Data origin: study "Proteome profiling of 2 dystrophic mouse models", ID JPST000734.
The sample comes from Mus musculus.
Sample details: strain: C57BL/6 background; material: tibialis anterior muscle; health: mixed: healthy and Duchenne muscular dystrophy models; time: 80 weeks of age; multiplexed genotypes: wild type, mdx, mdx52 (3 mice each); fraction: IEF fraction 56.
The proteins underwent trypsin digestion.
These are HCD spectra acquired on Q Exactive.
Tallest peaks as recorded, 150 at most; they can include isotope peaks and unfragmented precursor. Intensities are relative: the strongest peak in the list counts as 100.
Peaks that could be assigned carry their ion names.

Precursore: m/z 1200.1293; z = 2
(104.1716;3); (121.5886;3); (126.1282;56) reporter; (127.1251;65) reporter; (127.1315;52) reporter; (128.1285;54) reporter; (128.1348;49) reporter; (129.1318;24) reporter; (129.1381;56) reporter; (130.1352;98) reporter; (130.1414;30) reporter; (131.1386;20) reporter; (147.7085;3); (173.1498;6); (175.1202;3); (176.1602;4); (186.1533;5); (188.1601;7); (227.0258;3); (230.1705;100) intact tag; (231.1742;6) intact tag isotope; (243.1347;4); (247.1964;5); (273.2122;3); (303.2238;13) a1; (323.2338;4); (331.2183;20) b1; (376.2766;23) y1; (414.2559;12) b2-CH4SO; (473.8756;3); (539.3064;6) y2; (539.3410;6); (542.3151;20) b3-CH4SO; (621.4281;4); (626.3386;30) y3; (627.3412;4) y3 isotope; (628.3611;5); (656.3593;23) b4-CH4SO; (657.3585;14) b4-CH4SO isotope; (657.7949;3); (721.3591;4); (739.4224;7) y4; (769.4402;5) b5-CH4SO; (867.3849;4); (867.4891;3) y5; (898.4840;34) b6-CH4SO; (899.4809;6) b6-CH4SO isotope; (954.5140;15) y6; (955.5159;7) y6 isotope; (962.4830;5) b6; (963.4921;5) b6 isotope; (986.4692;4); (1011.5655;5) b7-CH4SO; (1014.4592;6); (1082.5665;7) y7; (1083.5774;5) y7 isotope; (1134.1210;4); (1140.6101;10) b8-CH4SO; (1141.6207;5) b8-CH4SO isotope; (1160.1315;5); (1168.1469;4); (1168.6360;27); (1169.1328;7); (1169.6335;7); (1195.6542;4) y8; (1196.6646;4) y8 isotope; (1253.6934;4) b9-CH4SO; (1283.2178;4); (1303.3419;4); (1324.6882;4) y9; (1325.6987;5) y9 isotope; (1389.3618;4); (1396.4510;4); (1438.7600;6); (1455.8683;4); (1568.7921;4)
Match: (tmt)-TM(ox)QNLEIELQSQLSM(diox)K(tmt) 0.90
Error: -2.0 ppm
Explained intensity: 84%
Backbone bonds with an ion: 11 of 15
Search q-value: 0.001